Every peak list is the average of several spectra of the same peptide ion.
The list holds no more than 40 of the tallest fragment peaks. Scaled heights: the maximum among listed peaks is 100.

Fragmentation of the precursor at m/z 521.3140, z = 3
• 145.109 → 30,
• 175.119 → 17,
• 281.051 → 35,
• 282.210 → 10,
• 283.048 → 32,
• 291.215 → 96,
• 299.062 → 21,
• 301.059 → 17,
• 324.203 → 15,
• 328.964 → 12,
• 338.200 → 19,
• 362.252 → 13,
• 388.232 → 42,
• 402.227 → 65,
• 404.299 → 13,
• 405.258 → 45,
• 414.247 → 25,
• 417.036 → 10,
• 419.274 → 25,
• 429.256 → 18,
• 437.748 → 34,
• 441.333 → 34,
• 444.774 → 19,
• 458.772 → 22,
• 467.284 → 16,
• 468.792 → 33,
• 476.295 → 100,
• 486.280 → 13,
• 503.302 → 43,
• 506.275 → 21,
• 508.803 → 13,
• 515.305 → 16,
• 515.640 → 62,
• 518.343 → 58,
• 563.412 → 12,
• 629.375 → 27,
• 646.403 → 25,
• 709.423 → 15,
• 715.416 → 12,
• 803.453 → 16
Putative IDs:
- [iTRAQ4plex]-EK[iTRAQ4plex]EQLQLNK[iTRAQ4plex], 99%
Mods: an iTRAQ 4-plex tag on the N-terminus, an iTRAQ 4-plex tag on K2 and an iTRAQ 4-plex tag on K9
Molecular formula: C60[13C]9H120N17[15N]3O20
Calculated monoisotopic mass: 1560.9201 Da
Matched intensity: 44%
Bonds covered: 6 of 8
Assigned peaks: 145.109 -> whole tag; 291.215 -> y1; 338.200 -> b3 2+; 388.232 -> y2-NH3; 402.227 -> b4 2+; 405.258 -> y2; 458.772 -> b5 2+; 515.640 -> precursor-NH3 3+; 518.343 -> y3; 629.375 -> y4-NH3; 646.403 -> y4; 803.453 -> b4

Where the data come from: Origin (species): Plasmodium falciparum. Peptides were fragmented with HCD.